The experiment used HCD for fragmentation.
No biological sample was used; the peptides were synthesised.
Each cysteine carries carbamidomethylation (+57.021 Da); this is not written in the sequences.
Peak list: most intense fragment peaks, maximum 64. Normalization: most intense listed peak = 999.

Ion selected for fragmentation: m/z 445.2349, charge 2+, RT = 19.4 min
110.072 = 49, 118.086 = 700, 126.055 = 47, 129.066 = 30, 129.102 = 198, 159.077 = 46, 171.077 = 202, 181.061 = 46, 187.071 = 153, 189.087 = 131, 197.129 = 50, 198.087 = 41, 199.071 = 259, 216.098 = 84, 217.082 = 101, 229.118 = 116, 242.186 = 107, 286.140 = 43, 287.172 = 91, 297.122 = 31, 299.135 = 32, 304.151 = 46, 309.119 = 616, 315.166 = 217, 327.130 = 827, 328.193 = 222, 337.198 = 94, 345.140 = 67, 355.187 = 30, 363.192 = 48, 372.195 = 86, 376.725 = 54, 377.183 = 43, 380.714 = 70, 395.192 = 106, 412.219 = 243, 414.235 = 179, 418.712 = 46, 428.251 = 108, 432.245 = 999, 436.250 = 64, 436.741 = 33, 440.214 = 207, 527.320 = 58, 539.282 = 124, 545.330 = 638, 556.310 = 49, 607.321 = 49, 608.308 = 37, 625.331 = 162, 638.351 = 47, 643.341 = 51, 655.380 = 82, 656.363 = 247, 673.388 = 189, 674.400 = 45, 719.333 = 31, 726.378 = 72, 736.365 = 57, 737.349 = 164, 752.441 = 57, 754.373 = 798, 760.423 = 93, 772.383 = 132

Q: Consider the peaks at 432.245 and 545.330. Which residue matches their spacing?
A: A residue mass of 113.084, that of leucine or isoleucine (L/I), matches the observed gap of 113.085.

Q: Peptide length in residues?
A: Number of residues: 8.

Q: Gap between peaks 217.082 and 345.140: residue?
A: A residue mass of 128.059, that of glutamine (Q), matches the observed gap of 128.058.

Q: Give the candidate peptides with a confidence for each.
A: ESQIKGEV - 99%

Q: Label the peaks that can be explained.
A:
y_1	118.086
int GE-CO	159.077
int GE	187.071
a_2	189.087
int SQ-H2O	198.087
b_2-H2O	199.071
int SQ	216.098
b_2	217.082
y_2-H2O	229.118
int IK	242.186
y_3-H2O	286.140
y_3	304.151
int KGE	315.166
b_3-H2O	327.130
y_6-H2O²⁺	328.193
y_6²⁺	337.198
b_3	345.140
y_7²⁺	380.714
y_4-H2O	414.235
int IKGE	428.251
y_4	432.245
b_4-H2O	440.214
y_5-H2O	527.320
y_5	545.330
b_6-H2O	625.331
b_6	643.341
y_6-H2O	655.380
y_6-NH3	656.363
y_6	673.388
b_7-H2O	754.373
y_7	760.423
b_7	772.383

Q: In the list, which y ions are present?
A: y1, y3, y4, y5, y6 and y7.

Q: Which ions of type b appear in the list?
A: b2, b3, b6 and b7.

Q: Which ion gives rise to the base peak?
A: m/z 432.245 = y_4; the last 4 residues (KGEV), charge 1+.

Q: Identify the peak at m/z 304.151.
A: The identity of the m/z 304.151 peak is y_3: the last 3 residues (GEV), charge 1+.